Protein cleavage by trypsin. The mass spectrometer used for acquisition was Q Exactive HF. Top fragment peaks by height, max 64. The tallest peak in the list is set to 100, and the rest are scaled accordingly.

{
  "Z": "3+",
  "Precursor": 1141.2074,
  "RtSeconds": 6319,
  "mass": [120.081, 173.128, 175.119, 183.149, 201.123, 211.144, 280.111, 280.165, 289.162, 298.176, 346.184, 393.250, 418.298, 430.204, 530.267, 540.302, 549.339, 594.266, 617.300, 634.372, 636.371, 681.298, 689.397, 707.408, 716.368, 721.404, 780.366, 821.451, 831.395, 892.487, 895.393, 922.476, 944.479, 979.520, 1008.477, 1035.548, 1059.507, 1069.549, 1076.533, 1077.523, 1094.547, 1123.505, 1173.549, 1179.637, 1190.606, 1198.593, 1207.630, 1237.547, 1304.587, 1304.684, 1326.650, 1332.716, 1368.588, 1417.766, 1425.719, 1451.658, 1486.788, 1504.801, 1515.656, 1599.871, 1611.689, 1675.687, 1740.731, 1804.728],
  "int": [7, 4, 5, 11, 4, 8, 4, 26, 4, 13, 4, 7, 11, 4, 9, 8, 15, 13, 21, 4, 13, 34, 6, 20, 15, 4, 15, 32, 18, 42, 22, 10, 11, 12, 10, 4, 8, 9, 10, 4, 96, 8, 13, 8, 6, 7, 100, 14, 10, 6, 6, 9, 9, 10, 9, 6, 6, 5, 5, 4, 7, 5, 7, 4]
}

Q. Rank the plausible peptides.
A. (+304.21)-LMSANASDLPLSIEC(+57.02)FMNDIDVSGTM(+15.99)NR (confidence 99%)

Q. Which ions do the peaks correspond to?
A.
120.08	imm F
173.13	internal LS-CO
175.12	y1
183.15	internal LP-CO
201.12	internal LS
211.14	internal LP
280.17	internal PLS-H2O
289.16	y2
298.18	internal PLS
418.30	b1
530.27	y5-CH4SO
540.30	internal PLSIE
549.34	b2
594.27	y5
617.30	y6-CH4SO
636.37	b3
681.30	y6
689.40	b4-H2O
707.41	b4
716.37	y7-CH4SO
780.37	y7
821.45	b5
831.40	y8-CH4SO
892.49	b6
895.39	y8
944.48	y9-CH4SO
979.52	b7
1008.48	y9
1059.51	y10-CH4SO
1076.53	b8-H2O
1077.52	b8-NH3
1094.55	b8
1123.51	y10
1173.55	y11-CH4SO
1179.64	a9
1190.61	b9-NH3
1207.63	b9
1237.55	y11
1304.59	y12-CH4SO
1304.68	b10
1368.59	y12
1417.77	b11
1451.66	y13-CH4SO
1486.79	b12-H2O
1504.80	b12
1515.66	y13
1599.87	b13-H2O
1611.69	y14-CH4SO
1675.69	y14
1740.73	y15-CH4SO
1804.73	y15

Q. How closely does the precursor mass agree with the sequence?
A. A theoretical m/z of 1141.2071 puts the error at +0.3 ppm.

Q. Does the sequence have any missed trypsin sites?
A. No, none.

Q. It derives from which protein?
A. Heat shock 70 kDa protein 4 (Hspa4, O88600), residues 276 to 303.